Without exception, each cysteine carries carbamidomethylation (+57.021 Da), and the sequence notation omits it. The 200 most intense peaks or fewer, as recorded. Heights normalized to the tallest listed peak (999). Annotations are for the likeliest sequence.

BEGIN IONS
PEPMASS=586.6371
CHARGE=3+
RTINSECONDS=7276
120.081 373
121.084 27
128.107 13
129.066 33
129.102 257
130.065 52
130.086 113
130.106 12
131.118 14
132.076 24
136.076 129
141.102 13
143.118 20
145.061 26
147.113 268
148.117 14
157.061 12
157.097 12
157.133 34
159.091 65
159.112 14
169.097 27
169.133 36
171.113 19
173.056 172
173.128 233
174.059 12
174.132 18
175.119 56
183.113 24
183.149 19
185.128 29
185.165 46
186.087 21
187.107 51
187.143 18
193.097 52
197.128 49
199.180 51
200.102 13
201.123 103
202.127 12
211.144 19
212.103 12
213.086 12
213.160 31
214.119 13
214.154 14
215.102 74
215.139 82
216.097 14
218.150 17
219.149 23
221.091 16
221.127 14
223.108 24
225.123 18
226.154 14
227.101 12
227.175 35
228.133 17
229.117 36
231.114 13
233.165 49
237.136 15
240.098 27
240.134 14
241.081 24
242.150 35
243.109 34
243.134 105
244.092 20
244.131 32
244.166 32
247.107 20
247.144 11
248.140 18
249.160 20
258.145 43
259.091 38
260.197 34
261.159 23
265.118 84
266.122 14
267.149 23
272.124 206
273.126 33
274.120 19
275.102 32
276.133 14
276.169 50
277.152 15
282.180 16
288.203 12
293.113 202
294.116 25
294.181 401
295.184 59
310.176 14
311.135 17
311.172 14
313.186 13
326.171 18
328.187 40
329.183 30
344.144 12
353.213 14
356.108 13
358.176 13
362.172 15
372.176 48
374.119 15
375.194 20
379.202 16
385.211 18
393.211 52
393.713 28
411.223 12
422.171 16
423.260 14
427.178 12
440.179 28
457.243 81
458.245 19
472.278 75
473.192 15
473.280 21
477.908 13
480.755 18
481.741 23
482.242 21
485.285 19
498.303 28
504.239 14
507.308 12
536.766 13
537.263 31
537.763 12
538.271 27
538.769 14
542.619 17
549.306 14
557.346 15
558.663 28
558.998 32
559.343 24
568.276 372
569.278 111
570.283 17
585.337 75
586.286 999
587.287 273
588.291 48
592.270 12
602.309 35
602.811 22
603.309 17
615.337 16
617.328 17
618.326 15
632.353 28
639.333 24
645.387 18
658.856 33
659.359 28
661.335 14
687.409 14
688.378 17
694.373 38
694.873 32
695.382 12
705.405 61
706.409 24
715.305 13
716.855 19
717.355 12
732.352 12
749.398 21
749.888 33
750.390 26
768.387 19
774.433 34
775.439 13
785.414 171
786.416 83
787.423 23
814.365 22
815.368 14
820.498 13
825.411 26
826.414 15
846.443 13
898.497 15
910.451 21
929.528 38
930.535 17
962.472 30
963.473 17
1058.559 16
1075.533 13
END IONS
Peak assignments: 147.113: y1, 260.197: y2, 423.260: y3, 639.333: y5, 825.411: y6, 962.472: y7, 481.741: y7 2+, 602.309: y9 2+, 658.856: y10 2+, 694.373: y11 2+, 243.109: b3, 129.102: y1-H2O, 130.086: y1-NH3, 536.766: y8-H2O 2+, 537.263: y8-NH3 2+, 749.398: y12-H2O 2+, 749.888: y12-NH3 2+, 136.076: imm. Y, 159.091: imm. W, 130.106: y1-H2O iso1, 148.117: y1 iso1, 482.242: y7 2+ iso1, 537.763: y8-NH3 2+ iso1, 602.811: y9 2+ iso1, 603.309: y9 2+ iso2, 659.359: y10 2+ iso1, 694.873: y11 2+ iso1, 750.390: y12-NH3 2+ iso1, 826.414: y6 iso1, 963.473: y7 iso1
Suggested sequence: GGQQALLQHWSEYIK
Posterior probability: 0.99
Alternative assignments: none
Theoretical neutral mass: 1756.8897 Da | Share of listed intensity explained: 16% | Bond coverage: 10 of 14 | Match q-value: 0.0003 | From protein: Cullin-4A (CUL4A, Q13619) | Protein positions: 331-345 | Protein's organism: Homo sapiens | Observed mass: 1756.889 Da | Stretches of unproven order: G1-Q3, L7-Q8, S11-E12

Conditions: Sampled organism(s): Homo sapiens. Cells lysed in HEPES/4% SDS; LysC and trypsin digestion; C18 and PGC cleanup; label-free nanoLC on a 50 cm C18 column with a 305 min gradient; Q Exactive or Q Exactive Plus, top-15 data-dependent acquisition. Sample conditions: strain: SUM159; material: cancer cells; resistance: MZ1-resistant; extract: total proteome. Proteolytic enzyme: trypsin. Fragmentation type: HCD.